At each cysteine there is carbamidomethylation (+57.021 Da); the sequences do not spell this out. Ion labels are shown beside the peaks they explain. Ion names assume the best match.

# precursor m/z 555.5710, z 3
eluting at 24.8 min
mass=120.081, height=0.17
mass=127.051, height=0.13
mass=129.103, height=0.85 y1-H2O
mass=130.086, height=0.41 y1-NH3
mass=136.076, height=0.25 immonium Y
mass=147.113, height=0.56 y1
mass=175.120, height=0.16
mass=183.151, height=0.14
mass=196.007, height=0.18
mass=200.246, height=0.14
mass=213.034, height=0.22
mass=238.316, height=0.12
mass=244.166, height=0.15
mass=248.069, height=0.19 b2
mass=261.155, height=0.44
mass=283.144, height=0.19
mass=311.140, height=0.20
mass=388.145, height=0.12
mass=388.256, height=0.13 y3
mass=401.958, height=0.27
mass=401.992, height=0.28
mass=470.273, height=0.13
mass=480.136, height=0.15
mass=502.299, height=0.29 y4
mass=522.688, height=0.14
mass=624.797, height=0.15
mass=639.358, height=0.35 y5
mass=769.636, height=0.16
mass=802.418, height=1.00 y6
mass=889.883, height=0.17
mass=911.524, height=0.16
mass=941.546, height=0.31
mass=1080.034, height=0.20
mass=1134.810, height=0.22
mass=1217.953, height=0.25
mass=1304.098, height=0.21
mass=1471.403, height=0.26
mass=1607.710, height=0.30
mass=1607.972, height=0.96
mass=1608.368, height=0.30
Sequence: SCGDDDNVYHNQIK 0.90
Modifications: only the fixed ones
Molecular formula: C67H101N21O27S
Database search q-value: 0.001

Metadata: Origin (species): Schistosoma mansoni. Adult worms perfused from mice at 45 days, fixed in RNAlater, microdissected; sonicated, RapiGest denaturation, reduction/alkylation, trypsin digestion; nano-LC-MS/MS DDA on Q Exactive HF, Orbitrap Fusion (CID/HCD) or Q Exactive (geLC). Sample conditions: material: esophageal fragment; time: adult, 45 days after mouse infection. Enzyme used for proteolysis: trypsin.